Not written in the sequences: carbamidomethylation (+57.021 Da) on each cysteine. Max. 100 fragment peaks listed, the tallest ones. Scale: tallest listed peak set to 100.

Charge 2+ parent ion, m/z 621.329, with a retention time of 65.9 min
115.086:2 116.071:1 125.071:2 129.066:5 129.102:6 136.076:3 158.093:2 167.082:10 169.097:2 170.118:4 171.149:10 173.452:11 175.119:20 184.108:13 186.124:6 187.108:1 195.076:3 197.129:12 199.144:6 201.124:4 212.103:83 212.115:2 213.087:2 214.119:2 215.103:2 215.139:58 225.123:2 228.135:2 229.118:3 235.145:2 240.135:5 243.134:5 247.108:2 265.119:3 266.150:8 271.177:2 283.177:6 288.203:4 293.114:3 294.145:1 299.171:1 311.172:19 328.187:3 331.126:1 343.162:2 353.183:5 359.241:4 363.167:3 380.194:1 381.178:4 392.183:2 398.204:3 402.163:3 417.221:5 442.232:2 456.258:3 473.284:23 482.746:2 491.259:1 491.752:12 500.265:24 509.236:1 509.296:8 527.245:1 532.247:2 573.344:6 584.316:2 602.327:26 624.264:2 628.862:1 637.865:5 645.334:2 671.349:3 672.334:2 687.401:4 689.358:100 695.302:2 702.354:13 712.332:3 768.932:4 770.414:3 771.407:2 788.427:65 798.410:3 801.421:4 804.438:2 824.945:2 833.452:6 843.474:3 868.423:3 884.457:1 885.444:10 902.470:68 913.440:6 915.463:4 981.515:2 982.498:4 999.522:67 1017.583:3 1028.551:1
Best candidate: EIPNVSENALR
Certainty: 0.99
Modified residues: none | Molecular formula: C52H88N16O19 | Monoisotopic mass: 1240.6412 Da | Bonds covered: 9 of 10 | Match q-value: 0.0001 | Protein match: DNA-directed RNA polymerase subunit beta (rpoB, D5RF63) | Position in protein: 804-814 | Protein's organism: Fusobacterium nucleatum | Precursor neutral mass: 1240.643 Da | Order not shown by the fragments: E1-I2
Ions assigned:
| m/z | ion |
|---|---|
| 158.09 | y(1)-NH3+ |
| 169.10 | internal VS-H2O |
| 175.12 | y(1)+ |
| 184.11 | internal PN-CO |
| 186.12 | internal NV-CO |
| 187.11 | internal VS |
| 212.10 | internal PN |
| 214.12 | internal NV |
| 215.14 | a(2)+ |
| 225.12 | b(2)-H2O+ |
| 243.13 | b(2)+ |
| 271.18 | y(2)-NH3+ |
| 288.20 | y(2)+ |
| 299.17 | internal NAL |
| 311.17 | internal PNV |
| 331.13 | internal SEN |
| 359.24 | y(3)+ |
| 398.20 | internal PNVS |
| 402.16 | internal SENA |
| 456.26 | y(4)-NH3+ |
| 473.28 | y(4)+ |
| 491.26 | y(9)-H2O++ |
| 491.75 | y(9)-NH3++ |
| 500.27 | y(9)++ |
| 527.25 | internal PNVSE |
| 584.32 | y(5)-H2O+ |
| 602.33 | y(5)+ |
| 671.35 | y(6)-H2O+ |
| 672.33 | y(6)-NH3+ |
| 689.36 | y(6)+ |
| 770.41 | y(7)-H2O+ |
| 771.41 | y(7)-NH3+ |
| 788.43 | y(7)+ |
| 884.46 | y(8)-H2O+ |
| 885.44 | y(8)-NH3+ |
| 902.47 | y(8)+ |
| 981.52 | y(9)-H2O+ |
| 982.50 | y(9)-NH3+ |
| 999.52 | y(9)+ |

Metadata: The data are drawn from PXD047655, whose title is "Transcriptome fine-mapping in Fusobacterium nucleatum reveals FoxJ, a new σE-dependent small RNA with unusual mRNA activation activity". The sample derives from Fusobacterium nucleatum subsp. nucleatum ATCC 23726. Conditions of this sample: strain: ATCC 23726; material: cells; genome: NZ_CP028109.1. enzyme=trypsin. Instrument = Orbitrap Fusion; fragmentation = HCD.